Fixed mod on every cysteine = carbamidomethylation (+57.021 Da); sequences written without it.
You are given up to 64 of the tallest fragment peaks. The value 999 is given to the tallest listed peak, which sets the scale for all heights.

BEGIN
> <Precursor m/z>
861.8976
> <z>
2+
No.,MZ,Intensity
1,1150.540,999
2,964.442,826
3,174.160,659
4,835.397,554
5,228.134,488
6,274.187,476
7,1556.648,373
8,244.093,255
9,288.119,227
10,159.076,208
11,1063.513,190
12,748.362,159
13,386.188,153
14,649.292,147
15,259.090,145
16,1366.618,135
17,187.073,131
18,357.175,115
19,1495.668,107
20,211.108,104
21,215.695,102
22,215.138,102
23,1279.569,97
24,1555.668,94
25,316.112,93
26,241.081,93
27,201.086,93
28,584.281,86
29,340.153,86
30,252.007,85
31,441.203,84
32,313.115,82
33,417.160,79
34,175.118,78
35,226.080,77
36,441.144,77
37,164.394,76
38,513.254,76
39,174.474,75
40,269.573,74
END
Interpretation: INESESVESVMEDVR (very high, 99%)
Error: +1.7 ppm | Share of listed intensity explained: 60% | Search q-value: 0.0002 | Precursor neutral mass: 1721.781 Da
Identified fragments: 175.118 (y(1)), 274.187 (y(2)), 649.292 (y(5)), 748.362 (y(6)), 835.397 (y(7)), 964.442 (y(8)), 1063.513 (y(9)), 1150.540 (y(10)), 1279.569 (y(11)), 1366.618 (y(12)), 1495.668 (y(13)), 228.134 (b(2)), 357.175 (b(3)), 211.108 (b(2)-NH3), 340.153 (b(3)-NH3), 226.080 (int. NE-H2O), 244.093 (int. NE)

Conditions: Sample species: Caenorhabditis elegans. Sample details: material: whole worm lysate, RNA bait pulldown; time: gravid adult; medium: NGM plates with E. coli HB101. Protease for the digest: trypsin. Spectra were acquired on Q Exactive. Processing: isotope clusters collapsed and converted to charge 1; other peaks left as measured.